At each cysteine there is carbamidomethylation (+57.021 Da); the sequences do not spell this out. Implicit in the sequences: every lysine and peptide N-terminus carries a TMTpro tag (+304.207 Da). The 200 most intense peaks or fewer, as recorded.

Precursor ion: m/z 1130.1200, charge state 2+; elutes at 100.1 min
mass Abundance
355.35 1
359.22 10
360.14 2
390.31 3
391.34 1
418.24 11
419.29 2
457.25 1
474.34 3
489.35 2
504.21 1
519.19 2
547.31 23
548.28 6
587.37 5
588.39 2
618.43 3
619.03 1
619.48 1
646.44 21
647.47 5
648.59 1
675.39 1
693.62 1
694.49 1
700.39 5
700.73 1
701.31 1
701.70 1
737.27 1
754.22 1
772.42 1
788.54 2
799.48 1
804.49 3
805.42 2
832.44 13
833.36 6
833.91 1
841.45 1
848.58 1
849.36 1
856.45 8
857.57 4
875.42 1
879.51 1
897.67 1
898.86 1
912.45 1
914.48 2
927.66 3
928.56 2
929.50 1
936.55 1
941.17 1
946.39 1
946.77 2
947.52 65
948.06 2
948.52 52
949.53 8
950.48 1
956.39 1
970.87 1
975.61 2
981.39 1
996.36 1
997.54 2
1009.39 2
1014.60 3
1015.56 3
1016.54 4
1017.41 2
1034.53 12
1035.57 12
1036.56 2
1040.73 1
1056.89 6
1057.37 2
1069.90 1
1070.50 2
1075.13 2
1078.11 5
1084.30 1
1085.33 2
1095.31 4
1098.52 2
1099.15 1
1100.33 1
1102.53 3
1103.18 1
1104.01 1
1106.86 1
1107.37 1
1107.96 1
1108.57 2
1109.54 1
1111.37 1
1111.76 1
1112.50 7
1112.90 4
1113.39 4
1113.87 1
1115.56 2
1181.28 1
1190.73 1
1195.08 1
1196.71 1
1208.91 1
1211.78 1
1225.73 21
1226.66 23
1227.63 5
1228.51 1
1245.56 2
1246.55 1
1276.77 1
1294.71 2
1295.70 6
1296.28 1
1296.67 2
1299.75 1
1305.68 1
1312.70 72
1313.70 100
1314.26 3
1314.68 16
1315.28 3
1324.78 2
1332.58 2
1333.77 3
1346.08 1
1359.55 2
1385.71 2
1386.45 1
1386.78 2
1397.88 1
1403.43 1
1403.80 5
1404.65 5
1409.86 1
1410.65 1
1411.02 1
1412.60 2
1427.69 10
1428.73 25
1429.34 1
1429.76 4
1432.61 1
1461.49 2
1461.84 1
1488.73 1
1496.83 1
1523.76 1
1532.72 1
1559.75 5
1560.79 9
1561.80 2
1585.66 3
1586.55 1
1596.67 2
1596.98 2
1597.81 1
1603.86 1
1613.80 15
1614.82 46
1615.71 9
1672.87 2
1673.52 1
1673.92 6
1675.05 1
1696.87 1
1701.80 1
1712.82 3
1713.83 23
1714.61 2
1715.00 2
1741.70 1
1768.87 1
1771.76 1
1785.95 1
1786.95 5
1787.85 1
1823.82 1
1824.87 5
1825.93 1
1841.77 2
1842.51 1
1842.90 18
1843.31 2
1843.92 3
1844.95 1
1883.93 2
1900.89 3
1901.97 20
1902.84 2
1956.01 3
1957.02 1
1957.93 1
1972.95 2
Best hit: LEVWDSPNSAGVIIDALR
Confidence in the match: firm
Other contenders: nothing close
Formula: C95[13C]7H164N24[15N]2O31; Theoretical neutral mass: 2258.2231 Da; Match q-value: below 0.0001; Residues the ladder does not order: P7-N8, G11-V12, A16-R18
Fragment ions: 359.22 (y3), 360.14 (y3 iso1), 390.31 (a1), 418.24 (b1), 419.29 (b1 iso1), 474.34 (y4), 547.31 (b2), 548.28 (b2 iso1), 587.37 (y5), 588.39 (y5 iso1), 618.43 (a3), 646.44 (b3), 647.47 (b3 iso1), 700.39 (y6), 804.49 (a4), 832.44 (b4), 833.36 (b4 iso1), 856.45 (y8), 857.57 (y8 iso1), 927.66 (y9), 928.56 (y9 iso1), 947.52 (b5), 1014.60 (y10), 1015.56 (y10 iso1), 1016.54 (b6-H2O), 1017.41 (b6-H2O iso1), 1034.53 (b6), 1225.73 (y12), 1294.71 (y13-H2O), 1295.70 (y13-NH3), 1312.70 (y13), 1385.71 (b10-H2O), 1403.80 (b10), 1404.65 (b10 iso1), 1427.69 (y14), 1559.75 (b12), 1613.80 (y15), 1672.87 (b13), 1712.82 (y16), 1824.87 (y17-NH3), 1825.93 (y17-NH3 iso1), 1883.93 (b15-NH3), 1900.89 (b15)

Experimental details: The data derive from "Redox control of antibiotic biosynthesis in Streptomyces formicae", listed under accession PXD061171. Species: Streptomyces formicae. The sample: material: whole-cell biomass; medium: SFM agar; time: 5 days growth. Proteins were digested with trypsin. Tandem mass spectra were obtained on Orbitrap Eclipse by means of CID fragmentation. Fragment masses are of low resolution, good to about 0.5 m/z.